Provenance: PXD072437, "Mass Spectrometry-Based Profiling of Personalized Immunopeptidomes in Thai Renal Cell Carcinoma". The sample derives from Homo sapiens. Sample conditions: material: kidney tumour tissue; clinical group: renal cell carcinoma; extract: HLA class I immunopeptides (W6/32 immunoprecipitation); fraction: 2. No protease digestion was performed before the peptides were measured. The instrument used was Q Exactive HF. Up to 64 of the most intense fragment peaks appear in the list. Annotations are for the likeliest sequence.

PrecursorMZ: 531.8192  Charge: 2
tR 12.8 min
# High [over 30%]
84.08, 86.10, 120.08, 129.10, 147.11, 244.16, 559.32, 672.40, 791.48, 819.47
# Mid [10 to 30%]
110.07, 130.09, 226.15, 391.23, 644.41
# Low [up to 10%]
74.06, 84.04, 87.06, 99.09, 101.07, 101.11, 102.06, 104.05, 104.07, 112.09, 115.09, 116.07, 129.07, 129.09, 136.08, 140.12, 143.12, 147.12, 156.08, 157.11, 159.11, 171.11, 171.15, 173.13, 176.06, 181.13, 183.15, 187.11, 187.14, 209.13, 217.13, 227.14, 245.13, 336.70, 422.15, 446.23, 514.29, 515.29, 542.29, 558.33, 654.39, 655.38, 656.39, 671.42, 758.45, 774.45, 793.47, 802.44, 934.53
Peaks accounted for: imm. T (74.06), imm. K-NH3 (84.08), imm. L/I (86.10), imm. K (101.11), imm. R-NH3 (112.09), imm. F (120.08), y1-H2O+ (129.10), y1-NH3+ (130.09), y1+ (147.11), internal-FP-CO (217.13), y2-H2O+ (226.15), y2-NH3+ (227.14), y2+ (244.16), internal-FP (245.13), b6++ (336.70), y3+ (391.23), b4+ (446.23), b5-NH3+ (542.29), b5+ (559.32), a6+ (644.41), b6-H2O+ (654.39), b6-NH3+ (655.38), b6+ (672.40), a7+ (791.48), b7-NH3+ (802.44), b7+ (819.47)
Suggested sequence: RSTTIIFPK, probability 99%
Theoretical neutral mass: 1061.6233 Da
Share of listed intensity explained: 84%
Bond coverage: 5 of 8
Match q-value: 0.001
Source protein: Refilin-A (RFLNA, Q6ZTI6)
Location: 165-173
Species: Homo sapiens
Observed mass: 1061.624 Da
Order not fixed by the main ion series: R1-T4